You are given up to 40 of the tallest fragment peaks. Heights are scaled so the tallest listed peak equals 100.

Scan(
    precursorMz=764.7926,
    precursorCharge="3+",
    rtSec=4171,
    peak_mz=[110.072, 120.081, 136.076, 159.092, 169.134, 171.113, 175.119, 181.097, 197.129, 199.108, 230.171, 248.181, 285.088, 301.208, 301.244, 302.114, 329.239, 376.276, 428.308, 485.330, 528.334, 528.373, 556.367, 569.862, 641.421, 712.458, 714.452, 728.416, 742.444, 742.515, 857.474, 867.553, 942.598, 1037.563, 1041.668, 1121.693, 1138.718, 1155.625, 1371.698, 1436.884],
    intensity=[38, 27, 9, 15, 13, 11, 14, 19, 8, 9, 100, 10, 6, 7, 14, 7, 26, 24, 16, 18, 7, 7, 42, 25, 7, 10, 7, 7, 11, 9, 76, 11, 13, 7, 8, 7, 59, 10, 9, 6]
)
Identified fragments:
ion	m/z
Imm-W	159.09
VP-CO internal	169.13
VA internal	171.11
y1	175.12
PT-H2O internal	181.10
VP internal	197.13
PT internal	199.11
intact tag	230.17
a1	301.24
WD internal	302.11
b1	329.24
b2	428.31
b3	485.33
a4	528.37
b4	556.37
y8++	569.86
a5	714.45
b5	742.44
y4	742.52
b6	857.47
PVAEIK(tmt) internal	867.55
y6	942.60
b8-H2O	1037.56
y7	1041.67
y8-NH3	1121.69
y8	1138.72
Peptide: (tmt)-VVGAWDPTVPVAEIK(tmt)PR
Estimated confidence: very high
Alternatives: -
Chemical formula: C101[13C]8H176N24[15N]2O27
Calculated mass: 2291.3407 Da
Mass error: +6.6 ppm
Explained intensity: 76%
Cleavages seen: 11 of 16
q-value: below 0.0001
From protein: Glutathione peroxidase 7 (Gpx7, Q99LJ6)
Protein's organism: Mus musculus
Observed mass: 2291.356 Da
Order not fixed by the main ion series: P7-V9, A12-E13, I14-P16

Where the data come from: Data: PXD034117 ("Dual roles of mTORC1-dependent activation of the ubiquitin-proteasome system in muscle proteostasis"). Taxonomy: Mus musculus. Protein cleavage by trypsin. The data come from Q Exactive HF.